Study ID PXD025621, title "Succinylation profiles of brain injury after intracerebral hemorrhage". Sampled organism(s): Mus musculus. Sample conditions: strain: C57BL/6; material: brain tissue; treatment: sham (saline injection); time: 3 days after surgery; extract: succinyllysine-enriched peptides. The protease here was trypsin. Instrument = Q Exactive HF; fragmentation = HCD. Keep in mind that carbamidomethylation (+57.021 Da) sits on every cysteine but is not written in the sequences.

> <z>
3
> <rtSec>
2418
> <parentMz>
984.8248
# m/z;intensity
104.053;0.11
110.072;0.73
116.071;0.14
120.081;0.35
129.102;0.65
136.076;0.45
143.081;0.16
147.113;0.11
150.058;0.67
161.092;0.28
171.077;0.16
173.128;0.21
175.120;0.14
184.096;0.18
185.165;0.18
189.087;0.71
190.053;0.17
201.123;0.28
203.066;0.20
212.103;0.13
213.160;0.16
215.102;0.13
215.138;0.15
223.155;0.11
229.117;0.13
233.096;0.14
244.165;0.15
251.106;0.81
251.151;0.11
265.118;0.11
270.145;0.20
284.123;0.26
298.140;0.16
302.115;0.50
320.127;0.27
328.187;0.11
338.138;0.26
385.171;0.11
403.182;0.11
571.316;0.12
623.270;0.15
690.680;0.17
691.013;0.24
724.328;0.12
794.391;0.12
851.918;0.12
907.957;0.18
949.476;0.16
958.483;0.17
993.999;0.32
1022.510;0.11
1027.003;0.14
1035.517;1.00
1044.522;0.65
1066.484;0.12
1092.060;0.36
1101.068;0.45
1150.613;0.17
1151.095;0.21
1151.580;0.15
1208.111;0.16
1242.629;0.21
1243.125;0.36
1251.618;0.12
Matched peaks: 104.053 Imm-M; 110.072 Imm-H; 150.058 y1; 161.092 internal ST-CO; 171.077 internal ST-H2O; 185.165 internal LV-CO; 189.087 internal ST; 201.123 a2; 203.066 internal DS; 213.160 internal LV; 215.102 internal VD; 215.138 internal TL; 223.155 internal LH-CO; 229.117 b2; 233.096 y2-H2O; 251.106 y2; 251.151 internal LH; 320.127 y3-H2O; 328.187 internal LVD; 338.138 y3; 403.182 internal DSIS; 724.328 b6; 794.391 b13^2+; 907.957 b16^2+; 949.476 b17-H2O^2+; 958.483 b17^2+; 993.999 b18^2+; 1035.517 b19-H2O^2+; 1044.522 b19^2+; 1066.484 b8; 1092.060 b20-H2O^2+; 1101.068 b20^2+; 1208.111 b22^2+; 1242.629 b23-H2O^2+; 1243.125 b23-NH3^2+; 1251.618 b23^2+
First choice: VEEQHTNK[Succinyl]LGTLHGGLTATLVDSISTM - high
Chemical formula: C125H206N34O46S
Calculated monoisotopic mass: 2951.4546 Da
Error: -0.7 ppm
Matched intensity: 64%
Bond coverage: 14 of 26
Protein's organism: Mus musculus
Order not shown by the fragments: V1-E2, E3-T6, N7-K8, L9-H13, G14-L16, V21-D22